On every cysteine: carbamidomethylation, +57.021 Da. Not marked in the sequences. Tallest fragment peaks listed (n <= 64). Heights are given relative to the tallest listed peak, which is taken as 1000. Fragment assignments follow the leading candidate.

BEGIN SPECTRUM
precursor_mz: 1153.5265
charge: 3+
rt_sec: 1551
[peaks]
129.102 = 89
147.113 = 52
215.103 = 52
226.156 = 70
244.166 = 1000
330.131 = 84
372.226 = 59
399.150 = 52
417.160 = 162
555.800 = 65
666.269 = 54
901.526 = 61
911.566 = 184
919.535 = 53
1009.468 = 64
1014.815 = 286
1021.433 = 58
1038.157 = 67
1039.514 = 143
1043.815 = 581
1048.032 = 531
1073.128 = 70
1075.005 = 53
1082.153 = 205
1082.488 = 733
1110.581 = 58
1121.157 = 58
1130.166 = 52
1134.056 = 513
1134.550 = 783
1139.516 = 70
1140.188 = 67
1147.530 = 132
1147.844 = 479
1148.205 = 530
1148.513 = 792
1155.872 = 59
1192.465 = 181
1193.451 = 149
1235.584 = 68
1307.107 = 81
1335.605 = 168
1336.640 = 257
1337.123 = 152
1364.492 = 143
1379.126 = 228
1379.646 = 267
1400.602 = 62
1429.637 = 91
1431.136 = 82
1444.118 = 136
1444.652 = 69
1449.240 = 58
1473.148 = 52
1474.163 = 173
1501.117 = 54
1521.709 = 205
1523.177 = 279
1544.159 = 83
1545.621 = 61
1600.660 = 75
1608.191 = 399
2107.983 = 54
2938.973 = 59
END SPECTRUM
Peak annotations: 129.102 is y1-H2O, 147.113 is y1, 215.103 is b2, 226.156 is y2-H2O, 244.166 is y2, 330.131 is b3, 372.226 is y3, 399.150 is b4-H2O, 417.160 is b4, 555.800 is y9++, 1039.514 is y17-NH3++, 1043.815 is y29+++, 1048.032 is y17++, 1082.153 is y30+++, 1082.488 is y30+++ 13C, 1110.581 is y9, 1134.056 is y19++, 1134.550 is y19++ 13C, 1147.530 is precursor-H2O+++, 1147.844 is precursor-NH3+++, 1192.465 is b13, 1307.107 is y23++, 1335.605 is y24++, 1364.492 is b15, 1379.126 is y25++, 1429.637 is y26++, 1473.148 is y27++, 1521.709 is y28++, 1544.159 is b29++, 1608.191 is b30++
Putative peptide: VDDSPSTSGGSSDGDQRESVQQEPEREQVQPK (probable)
Chemical formula: C137H220N44O61
Precursor mass error: +3.2 ppm
Matched intensity: 62%
Backbone bonds with an ion: 14 of 31
Protein's organism: Homo sapiens
Residues whose order the peaks leave open: V1-D2, G10-D13, G14-D15, Q16-E23, P24-V29

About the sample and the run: Material from Homo sapiens was analysed. Sample details: extract: whole proteome; method: triplex SILAC (light/medium/heavy), basic reversed-phase fractionation, Q Exactive; silac mix: light DMSO, medium lenalidomide 1 uM, heavy lenalidomide 10 uM; fraction: 04. Proteins were proteolysed with trypsin. Fragmentation was done with HCD.